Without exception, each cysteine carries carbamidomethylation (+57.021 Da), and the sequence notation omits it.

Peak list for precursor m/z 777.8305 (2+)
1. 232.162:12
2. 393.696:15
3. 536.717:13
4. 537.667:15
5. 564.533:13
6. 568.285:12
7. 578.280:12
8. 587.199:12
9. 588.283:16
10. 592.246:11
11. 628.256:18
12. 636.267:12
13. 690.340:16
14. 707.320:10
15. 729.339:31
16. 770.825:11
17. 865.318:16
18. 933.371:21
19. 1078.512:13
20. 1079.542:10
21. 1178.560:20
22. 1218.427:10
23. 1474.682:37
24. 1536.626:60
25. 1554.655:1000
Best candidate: AVEGQHNY[+79.9663]LCAGR
Assignment confidence: possible
Measured neutral mass: 1553.646 Da
Ions assigned:
628.256: y10^2
933.371: y7
1554.655: precursor

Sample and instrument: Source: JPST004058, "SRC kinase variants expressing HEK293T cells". organism=Homo sapiens. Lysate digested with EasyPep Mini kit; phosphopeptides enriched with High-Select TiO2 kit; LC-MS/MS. Sample conditions: strain: HEK293T; material: cell lysate; extract: TiO2 phosphopeptide enrichment. The protease here was trypsin.